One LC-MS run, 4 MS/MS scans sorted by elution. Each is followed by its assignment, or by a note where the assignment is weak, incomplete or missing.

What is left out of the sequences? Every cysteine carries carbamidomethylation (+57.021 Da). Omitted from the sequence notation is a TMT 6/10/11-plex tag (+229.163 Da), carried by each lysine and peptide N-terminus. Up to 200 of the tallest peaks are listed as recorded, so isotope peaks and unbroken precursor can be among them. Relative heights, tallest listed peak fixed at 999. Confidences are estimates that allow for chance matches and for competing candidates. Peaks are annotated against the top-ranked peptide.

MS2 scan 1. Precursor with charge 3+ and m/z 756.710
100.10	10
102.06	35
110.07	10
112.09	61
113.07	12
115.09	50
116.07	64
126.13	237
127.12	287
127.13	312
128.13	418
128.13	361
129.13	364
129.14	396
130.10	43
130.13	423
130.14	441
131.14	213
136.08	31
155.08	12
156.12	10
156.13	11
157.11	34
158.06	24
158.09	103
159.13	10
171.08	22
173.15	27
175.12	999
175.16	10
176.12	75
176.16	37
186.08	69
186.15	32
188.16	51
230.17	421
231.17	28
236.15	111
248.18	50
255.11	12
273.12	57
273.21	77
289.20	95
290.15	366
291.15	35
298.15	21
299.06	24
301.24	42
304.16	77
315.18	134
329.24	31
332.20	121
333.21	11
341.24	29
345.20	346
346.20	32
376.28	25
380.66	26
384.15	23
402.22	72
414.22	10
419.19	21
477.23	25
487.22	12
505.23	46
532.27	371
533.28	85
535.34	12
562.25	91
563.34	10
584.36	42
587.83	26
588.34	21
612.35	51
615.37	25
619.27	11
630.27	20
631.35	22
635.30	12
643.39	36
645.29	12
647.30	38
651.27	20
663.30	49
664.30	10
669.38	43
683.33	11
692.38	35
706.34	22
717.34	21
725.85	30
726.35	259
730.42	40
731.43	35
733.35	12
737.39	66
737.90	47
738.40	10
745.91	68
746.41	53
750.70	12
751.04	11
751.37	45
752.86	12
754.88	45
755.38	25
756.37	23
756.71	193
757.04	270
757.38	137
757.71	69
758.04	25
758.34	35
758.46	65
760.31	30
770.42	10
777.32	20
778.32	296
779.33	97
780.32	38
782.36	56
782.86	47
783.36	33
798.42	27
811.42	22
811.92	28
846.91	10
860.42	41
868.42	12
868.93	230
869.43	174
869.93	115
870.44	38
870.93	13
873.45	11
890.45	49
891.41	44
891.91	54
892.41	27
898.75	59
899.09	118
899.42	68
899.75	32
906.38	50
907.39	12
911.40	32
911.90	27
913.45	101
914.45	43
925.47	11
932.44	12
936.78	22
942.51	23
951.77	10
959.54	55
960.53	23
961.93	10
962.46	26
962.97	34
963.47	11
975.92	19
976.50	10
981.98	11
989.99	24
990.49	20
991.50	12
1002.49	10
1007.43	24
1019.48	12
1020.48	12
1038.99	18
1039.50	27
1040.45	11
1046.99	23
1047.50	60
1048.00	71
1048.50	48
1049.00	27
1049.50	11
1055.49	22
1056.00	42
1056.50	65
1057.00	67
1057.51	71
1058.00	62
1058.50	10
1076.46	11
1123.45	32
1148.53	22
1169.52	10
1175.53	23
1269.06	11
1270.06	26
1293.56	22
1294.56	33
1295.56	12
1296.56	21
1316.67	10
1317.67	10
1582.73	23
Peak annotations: 102.06 = Imm-E, 112.09 = Imm-R-17, 126.13 = tag reporter, 127.12 = tag reporter, 127.13 = tag reporter, 128.13 = tag reporter, 128.13 = tag reporter, 129.13 = tag reporter, 129.14 = tag reporter, 130.13 = tag reporter, 130.14 = tag reporter, 131.14 = tag reporter, 157.11 = y1-18, 158.09 = y1-17, 175.12 = y1, 176.12 = y1 13C, 230.17 = tag ion, 231.17 = tag ion 13C, 273.12 = y2-17, 290.15 = y2, 291.15 = y2 13C, 345.20 = b1, 346.20 = b1 13C, 419.19 = y3, 477.23 = a2, 487.22 = b2-18, 505.23 = b2, 532.27 = y4, 533.28 = y4 13C, 562.25 = b3, 587.83 = y8^2, 588.34 = y8^2 13C, 630.27 = y5-17, 631.35 = y9^2, 635.30 = a4, 643.39 = GKLD internal, 645.29 = b4-18, 647.30 = y5, 663.30 = b4, 664.30 = b4 13C, 737.39 = y11-17^2, 737.90 = y11-17^2 13C, 738.40 = y11-17^2 13C2, 745.91 = y11^2, 746.41 = y11^2 13C, 750.70 = precursor-18^3, 751.04 = precursor-18^3 13C, 754.88 = b10^2, 755.38 = b10^2 13C, 756.71 = precursor^3, 757.04 = precursor^3 13C, 757.38 = precursor^3 13C2, 757.71 = precursor^3 13C3, 760.31 = b5-18, 778.32 = b5, 779.33 = b5 13C, 811.42 = b11^2, 811.92 = b11^2 13C, 860.42 = b12-17^2, 868.93 = b12^2, 869.43 = b12^2 13C, 869.93 = b12^2 13C2, 870.44 = b12^2 13C3, 873.45 = y14-18^2, 906.38 = b6, 907.39 = b6 13C, 925.47 = b13^2, 962.46 = y15^2, 962.97 = y15^2 13C, 963.47 = y15^2 13C2, 989.99 = b14^2, 990.49 = b14^2 13C, 1007.43 = b7, 1038.99 = b15-17^2, 1039.50 = b15-17^2 13C, 1047.50 = b15^2, 1048.00 = b15^2 13C, 1048.50 = b15^2 13C2, 1049.00 = b15^2 13C3, 1076.46 = b8-18
First choice: DCGTDQTSGKLDIEDR, secure, 99%

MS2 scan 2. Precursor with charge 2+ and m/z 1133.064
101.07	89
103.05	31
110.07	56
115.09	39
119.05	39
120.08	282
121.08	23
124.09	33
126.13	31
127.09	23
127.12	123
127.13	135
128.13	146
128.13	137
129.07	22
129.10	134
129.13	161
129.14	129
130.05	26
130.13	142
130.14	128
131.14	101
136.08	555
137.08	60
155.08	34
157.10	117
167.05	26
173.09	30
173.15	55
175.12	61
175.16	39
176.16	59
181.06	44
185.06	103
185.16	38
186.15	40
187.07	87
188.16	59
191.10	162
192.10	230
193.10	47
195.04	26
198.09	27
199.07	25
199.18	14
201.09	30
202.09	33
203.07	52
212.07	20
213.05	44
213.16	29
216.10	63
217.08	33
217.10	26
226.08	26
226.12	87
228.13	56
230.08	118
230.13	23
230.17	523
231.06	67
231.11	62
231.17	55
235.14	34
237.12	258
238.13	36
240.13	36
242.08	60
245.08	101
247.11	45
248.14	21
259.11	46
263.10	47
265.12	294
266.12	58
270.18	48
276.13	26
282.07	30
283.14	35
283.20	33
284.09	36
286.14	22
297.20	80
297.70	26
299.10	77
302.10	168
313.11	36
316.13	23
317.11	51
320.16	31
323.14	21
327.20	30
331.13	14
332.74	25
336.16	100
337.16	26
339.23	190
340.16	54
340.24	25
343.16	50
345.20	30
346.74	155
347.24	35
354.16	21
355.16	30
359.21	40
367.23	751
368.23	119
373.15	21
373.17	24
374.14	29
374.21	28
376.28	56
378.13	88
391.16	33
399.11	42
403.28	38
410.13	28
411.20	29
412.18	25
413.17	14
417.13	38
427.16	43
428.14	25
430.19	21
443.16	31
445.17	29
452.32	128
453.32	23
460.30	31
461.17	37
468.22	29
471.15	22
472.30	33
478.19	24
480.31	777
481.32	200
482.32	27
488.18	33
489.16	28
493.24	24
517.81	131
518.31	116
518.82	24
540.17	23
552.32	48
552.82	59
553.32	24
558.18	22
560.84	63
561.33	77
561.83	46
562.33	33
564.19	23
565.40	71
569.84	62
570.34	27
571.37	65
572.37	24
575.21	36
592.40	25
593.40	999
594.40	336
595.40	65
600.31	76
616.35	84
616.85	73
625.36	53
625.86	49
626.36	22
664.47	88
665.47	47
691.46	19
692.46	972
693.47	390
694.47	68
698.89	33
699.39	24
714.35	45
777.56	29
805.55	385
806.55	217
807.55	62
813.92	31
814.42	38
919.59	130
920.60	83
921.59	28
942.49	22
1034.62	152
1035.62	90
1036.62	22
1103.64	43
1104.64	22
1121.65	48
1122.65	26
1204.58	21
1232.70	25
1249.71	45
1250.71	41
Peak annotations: 101.07 = Imm-Q, 110.07 = Imm-H, 120.08 = Imm-F, 121.08 = Imm-F 13C, 126.13 = tag reporter, 127.12 = tag reporter, 127.13 = tag reporter, 128.13 = tag reporter, 128.13 = tag reporter, 129.10 = GV-28 internal, 129.13 = tag reporter, 129.14 = tag reporter, 130.13 = tag reporter, 130.14 = tag reporter, 131.14 = tag reporter, 136.08 = Imm-Y, 137.08 = Imm-Y 13C, 157.10 = GV internal, 173.09 = y2-18, 185.06 = DS-18 internal, 185.16 = LV-28 internal, 187.07 = EG internal, 191.10 = y2, 198.09 = SQ-18 internal, 203.07 = DS internal, 213.16 = LV internal, 216.10 = SQ internal, 217.08 = DE-28 internal, 228.13 = IN internal, 230.08 = ND internal, 230.17 = tag ion, 231.06 = DD internal, 231.17 = tag ion 13C, 237.12 = YT-28 internal, 238.13 = YT-28 internal 13C, 245.08 = DE internal, 247.11 = YT-18 internal, 248.14 = QF-28 internal, 263.10 = FD internal, 265.12 = YT internal, 266.12 = YT internal 13C, 276.13 = QF internal, 284.09 = DEG-18 internal, 286.14 = EGV internal, 299.10 = NDS-18 internal, 302.10 = DEG internal, 313.11 = DSQ-18 internal, 317.11 = NDS internal, 320.16 = GVY internal, 327.20 = VIN internal, 331.13 = DSQ internal, 336.16 = y3-18, 337.16 = y3-18 13C, 339.23 = a1, 340.24 = a1 13C, 343.16 = IND internal, 354.16 = y3, 367.23 = b1, 368.23 = b1 13C, 378.13 = FDD internal, 391.16 = QFD internal, 417.13 = DDEG internal, 430.19 = INDS internal, 445.17 = NDSQ internal, 452.32 = a2, 453.32 = a2 13C, 478.19 = DSQF internal, 480.31 = b2, 481.32 = b2 13C, 482.32 = b2 13C2, 565.40 = a3, 593.40 = b3, 594.40 = b3 13C, 595.40 = b3 13C2, 616.35 = b9-18^2, 616.85 = b9-18^2 13C, 625.36 = b9^2, 625.86 = b9^2 13C, 626.36 = b9^2 13C2, 664.47 = a4, 665.47 = a4 13C, 692.46 = b4, 693.47 = b4 13C, 694.47 = b4 13C2, 698.89 = b10^2, 699.39 = b10^2 13C, 777.56 = a5, 805.55 = b5, 806.55 = b5 13C, 807.55 = b5 13C2, 813.92 = b12^2, 814.42 = b12^2 13C, 919.59 = b6, 920.60 = b6 13C, 921.59 = b6 13C2, 1034.62 = b7, 1035.62 = b7 13C, 1036.62 = b7 13C2, 1103.64 = b8-18, 1104.64 = b8-18 13C, 1121.65 = b8, 1122.65 = b8 13C, 1249.71 = b9, 1250.71 = b9 13C
First choice: HILVINDSQFDDEGVYTA, secure, 99%

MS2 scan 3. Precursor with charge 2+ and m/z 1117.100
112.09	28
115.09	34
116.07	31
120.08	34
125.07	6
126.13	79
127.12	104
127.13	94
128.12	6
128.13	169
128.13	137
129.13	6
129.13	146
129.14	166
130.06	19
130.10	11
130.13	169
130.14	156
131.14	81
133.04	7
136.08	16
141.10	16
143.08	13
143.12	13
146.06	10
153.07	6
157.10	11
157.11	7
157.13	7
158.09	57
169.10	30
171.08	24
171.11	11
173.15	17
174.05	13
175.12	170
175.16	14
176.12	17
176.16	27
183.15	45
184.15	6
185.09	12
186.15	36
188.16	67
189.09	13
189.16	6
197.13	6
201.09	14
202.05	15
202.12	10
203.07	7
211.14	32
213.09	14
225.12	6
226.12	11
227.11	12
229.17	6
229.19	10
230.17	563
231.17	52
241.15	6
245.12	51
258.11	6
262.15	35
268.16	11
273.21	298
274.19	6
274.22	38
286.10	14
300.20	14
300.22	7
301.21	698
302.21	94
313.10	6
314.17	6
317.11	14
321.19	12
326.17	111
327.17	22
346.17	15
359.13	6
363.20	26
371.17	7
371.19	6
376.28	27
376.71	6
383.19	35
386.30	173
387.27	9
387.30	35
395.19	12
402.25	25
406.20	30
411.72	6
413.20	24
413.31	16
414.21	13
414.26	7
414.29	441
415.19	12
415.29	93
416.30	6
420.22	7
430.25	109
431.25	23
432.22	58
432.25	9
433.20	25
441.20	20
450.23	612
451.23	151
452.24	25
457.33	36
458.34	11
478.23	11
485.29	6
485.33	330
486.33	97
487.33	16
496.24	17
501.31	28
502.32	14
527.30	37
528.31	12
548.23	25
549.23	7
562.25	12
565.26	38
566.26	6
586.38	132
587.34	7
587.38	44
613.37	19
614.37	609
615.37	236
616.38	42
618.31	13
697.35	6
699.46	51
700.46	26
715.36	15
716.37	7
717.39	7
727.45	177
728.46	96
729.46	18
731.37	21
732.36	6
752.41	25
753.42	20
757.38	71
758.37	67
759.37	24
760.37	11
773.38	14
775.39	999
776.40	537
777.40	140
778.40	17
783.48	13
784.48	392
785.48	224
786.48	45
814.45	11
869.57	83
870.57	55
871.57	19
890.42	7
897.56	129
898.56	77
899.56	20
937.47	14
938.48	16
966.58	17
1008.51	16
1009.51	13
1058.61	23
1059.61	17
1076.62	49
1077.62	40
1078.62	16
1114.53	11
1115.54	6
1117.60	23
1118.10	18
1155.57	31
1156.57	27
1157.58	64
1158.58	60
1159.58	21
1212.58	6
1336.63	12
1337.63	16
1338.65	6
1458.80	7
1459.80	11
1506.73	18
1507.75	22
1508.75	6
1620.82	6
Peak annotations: -
First choice: no reliable match

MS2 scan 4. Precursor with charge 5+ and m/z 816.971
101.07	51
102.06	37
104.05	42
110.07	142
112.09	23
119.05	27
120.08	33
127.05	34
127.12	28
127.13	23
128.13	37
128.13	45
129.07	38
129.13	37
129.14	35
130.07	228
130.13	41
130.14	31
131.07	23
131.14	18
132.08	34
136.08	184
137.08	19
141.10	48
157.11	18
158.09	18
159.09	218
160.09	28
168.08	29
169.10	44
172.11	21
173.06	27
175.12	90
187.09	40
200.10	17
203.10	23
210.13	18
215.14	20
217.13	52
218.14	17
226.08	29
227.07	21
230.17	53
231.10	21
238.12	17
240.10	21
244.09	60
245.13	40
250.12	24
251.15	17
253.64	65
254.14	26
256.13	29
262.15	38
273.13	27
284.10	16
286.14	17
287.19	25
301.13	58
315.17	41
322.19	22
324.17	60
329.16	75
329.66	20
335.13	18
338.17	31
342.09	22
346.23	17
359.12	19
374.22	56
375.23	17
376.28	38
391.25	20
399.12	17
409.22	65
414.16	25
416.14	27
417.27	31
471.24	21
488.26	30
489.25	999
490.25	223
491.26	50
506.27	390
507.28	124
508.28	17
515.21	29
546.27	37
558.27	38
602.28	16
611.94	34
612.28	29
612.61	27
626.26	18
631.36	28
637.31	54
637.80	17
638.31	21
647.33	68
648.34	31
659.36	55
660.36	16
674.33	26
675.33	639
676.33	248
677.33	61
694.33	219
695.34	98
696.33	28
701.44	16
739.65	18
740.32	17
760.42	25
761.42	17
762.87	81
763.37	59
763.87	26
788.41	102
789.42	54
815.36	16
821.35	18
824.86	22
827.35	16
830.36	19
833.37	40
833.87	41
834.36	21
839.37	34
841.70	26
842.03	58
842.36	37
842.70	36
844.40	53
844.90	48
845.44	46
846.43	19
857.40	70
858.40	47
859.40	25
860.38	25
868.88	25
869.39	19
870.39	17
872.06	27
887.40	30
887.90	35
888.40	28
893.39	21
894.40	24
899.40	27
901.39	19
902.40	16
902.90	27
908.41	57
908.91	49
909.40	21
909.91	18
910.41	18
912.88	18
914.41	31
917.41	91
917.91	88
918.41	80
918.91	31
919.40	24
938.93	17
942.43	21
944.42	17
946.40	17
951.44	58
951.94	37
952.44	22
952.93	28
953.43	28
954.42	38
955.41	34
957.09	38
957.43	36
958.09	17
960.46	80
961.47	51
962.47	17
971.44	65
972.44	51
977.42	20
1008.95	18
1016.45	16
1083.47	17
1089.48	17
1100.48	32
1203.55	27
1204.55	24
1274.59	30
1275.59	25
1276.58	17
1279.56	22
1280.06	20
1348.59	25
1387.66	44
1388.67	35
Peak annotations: 101.07 = Imm-Q, 102.06 = Imm-E, 104.05 = Imm-M, 110.07 = Imm-H, 112.09 = Imm-R-17, 120.08 = Imm-F, 127.12 = tag reporter, 127.13 = tag reporter, 128.13 = tag reporter, 128.13 = tag reporter, 129.13 = tag reporter, 129.14 = tag reporter, 130.13 = tag reporter, 130.14 = tag reporter, 131.14 = tag reporter, 136.08 = Imm-Y, 137.08 = Imm-Y 13C, 141.10 = AP-28 internal, 157.11 = y1-18, 158.09 = y1-17, 159.09 = Imm-W, 160.09 = Imm-W 13C, 169.10 = AP internal, 172.11 = QA-28 internal, 173.06 = GD internal, 175.12 = y1, 200.10 = QA internal, 203.10 = TE-28 internal, 230.17 = tag ion, 231.10 = TE internal, 238.12 = PAS-18 internal, 244.09 = DQ internal, 245.13 = y2-17, 251.15 = IH internal, 253.64 = y4^2, 254.14 = y4^2 13C, 256.13 = PAS internal, 262.15 = y2, 273.13 = HY-28 internal, 286.14 = LGD internal, 287.19 = b1, 301.13 = HY internal, 322.19 = AIH internal, 335.13 = NYG internal, 346.23 = a2, 359.12 = DQD internal, 374.22 = b2, 375.23 = b2 13C, 409.22 = y3, 416.14 = GDQD internal, 471.24 = b3-18, 489.25 = b3, 490.25 = b3 13C, 491.26 = b3 13C2, 506.27 = y4, 507.28 = y4 13C, 508.28 = y4 13C2, 637.31 = y5, 647.33 = a4, 648.34 = a4 13C, 675.33 = b4, 676.33 = b4 13C, 677.33 = b4 13C2, 694.33 = y6, 695.34 = y6 13C, 696.33 = y6 13C2, 740.32 = y12^2, 760.42 = a5, 761.42 = a5 13C, 762.87 = b12^2, 763.37 = b12^2 13C, 763.87 = b12^2 13C2, 788.41 = b5, 789.42 = b5 13C, 824.86 = y14-17^2, 833.37 = y14^2, 833.87 = y14^2 13C, 834.36 = y14^2 13C2, 844.40 = b13^2, 844.90 = b13^2 13C, 845.44 = b6, 857.40 = y7, 858.40 = y7 13C, 859.40 = y7 13C2, 868.88 = y15^2, 869.39 = y15^2 13C, 908.41 = y16-18^2, 908.91 = y16-18^2 13C, 909.40 = y16-18^2 13C2, 909.91 = y16-18^2 13C3, 917.41 = y16^2, 917.91 = y16^2 13C, 918.41 = y16^2 13C2, 918.91 = y16^2 13C3, 944.42 = y17-17^2, 951.44 = b15-18^2, 951.94 = b15-18^2 13C, 952.44 = b15-18^2 13C2, 952.93 = b15-18^2 13C3, 954.42 = y8-17, 955.41 = y8-17 13C, 960.46 = b7, 961.47 = b7 13C, 962.47 = b7 13C2, 971.44 = y8, 972.44 = y8 13C, 1016.45 = b16-17^2, 1100.48 = y9, 1203.55 = b9, 1204.55 = b9 13C, 1274.59 = b10, 1275.59 = b10 13C, 1387.66 = b11, 1388.67 = b11 13C
First choice: GSDWLGDQDAIHYMTEQAPASVVELENYGMPFSR and a calcium ion in place of two protons (+37.947 Da), position not fixed by the fragments, probable, 90%

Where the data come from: The sample analysed here came from Mus musculus. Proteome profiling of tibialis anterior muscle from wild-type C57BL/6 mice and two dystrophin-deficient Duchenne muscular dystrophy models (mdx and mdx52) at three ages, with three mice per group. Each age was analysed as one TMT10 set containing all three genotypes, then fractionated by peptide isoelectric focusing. Conditions of this sample: strain: C57BL/6 background; material: tibialis anterior muscle; health: mixed: healthy and Duchenne muscular dystrophy models; time: 16 weeks of age; multiplexed genotypes: wild type, mdx, mdx52 (3 mice each); fraction: IEF fraction 13. Digested with trypsin. The measurements used Q Exactive as the mass spectrometer and HCD for fragmentation.